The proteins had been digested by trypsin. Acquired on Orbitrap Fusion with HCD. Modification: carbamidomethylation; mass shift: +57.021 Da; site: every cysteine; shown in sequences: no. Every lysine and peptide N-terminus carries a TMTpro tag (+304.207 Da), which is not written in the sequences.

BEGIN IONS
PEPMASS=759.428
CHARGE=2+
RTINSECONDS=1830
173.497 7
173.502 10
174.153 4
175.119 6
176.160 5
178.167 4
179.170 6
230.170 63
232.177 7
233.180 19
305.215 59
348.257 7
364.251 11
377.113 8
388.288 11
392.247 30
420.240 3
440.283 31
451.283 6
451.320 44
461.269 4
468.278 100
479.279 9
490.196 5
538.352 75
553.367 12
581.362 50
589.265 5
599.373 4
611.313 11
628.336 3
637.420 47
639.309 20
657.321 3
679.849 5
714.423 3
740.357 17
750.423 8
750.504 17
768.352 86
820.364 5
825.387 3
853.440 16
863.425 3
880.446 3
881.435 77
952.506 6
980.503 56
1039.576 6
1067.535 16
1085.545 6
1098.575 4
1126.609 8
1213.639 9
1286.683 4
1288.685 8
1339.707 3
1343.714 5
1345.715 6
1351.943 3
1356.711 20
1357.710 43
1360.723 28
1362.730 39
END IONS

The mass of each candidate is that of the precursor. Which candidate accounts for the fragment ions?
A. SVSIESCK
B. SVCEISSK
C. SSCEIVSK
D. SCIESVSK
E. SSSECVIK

C
How many b and y ions does each candidate match? 4 for A, 6 for B, 13 for C, 8 for D and 6 for E.

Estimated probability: 0.99
Annotated peaks: 305.22 -> cleaved tag, 364.25 -> a1, 377.11 -> int(SCE), 392.25 -> b1, 451.28 -> a2, 451.32 -> y1, 461.27 -> b2-18, 479.28 -> b2, 490.20 -> int(SCEI), 538.35 -> y2, 611.31 -> a3, 637.42 -> y3, 639.31 -> b3, 740.36 -> a4, 750.42 -> precursor-18^2, 750.50 -> y4, 768.35 -> b4, 853.44 -> a5, 863.43 -> b5-18, 881.44 -> b5, 952.51 -> a6, 980.50 -> b6, 1039.58 -> y6, 1067.54 -> b7, 1126.61 -> y7